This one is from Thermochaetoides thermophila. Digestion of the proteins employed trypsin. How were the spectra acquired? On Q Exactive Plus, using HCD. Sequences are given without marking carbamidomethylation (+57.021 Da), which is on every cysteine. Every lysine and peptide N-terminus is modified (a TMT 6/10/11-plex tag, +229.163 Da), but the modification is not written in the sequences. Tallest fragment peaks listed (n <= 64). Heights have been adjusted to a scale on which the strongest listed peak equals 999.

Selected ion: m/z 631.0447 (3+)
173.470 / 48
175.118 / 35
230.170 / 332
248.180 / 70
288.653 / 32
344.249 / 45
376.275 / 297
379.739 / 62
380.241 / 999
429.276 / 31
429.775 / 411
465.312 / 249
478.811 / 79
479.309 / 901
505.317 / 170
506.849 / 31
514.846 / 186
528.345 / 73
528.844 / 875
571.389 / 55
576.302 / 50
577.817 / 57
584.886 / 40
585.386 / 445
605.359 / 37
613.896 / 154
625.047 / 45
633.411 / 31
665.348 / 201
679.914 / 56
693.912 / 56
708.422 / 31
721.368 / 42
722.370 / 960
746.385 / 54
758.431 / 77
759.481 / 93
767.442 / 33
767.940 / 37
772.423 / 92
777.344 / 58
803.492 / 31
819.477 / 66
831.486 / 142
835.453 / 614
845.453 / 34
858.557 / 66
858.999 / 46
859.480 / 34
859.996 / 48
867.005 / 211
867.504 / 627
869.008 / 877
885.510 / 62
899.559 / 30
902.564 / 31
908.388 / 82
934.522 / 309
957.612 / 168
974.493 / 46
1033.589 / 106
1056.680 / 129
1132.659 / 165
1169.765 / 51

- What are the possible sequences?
  GKDVVVLGCEK, very strong

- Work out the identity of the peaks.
  y1 376.275, y2 505.317, y3 665.348, y4 722.370, y5 835.453, y6 934.522, y7 1033.589, y8 1132.659, b3 759.481, b3^2 380.241, b4^2 429.775, b5 957.612, b5^2 479.309, b6 1056.680, b6^2 528.844, b7 1169.765, b7^2 585.386, b8^2 613.896, b9^2 693.912, b10^2 758.431, precursor-H2O^3 625.047, cleaved tag 230.170

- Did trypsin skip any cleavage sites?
  Cleavage did not occur after K2; the total is 1.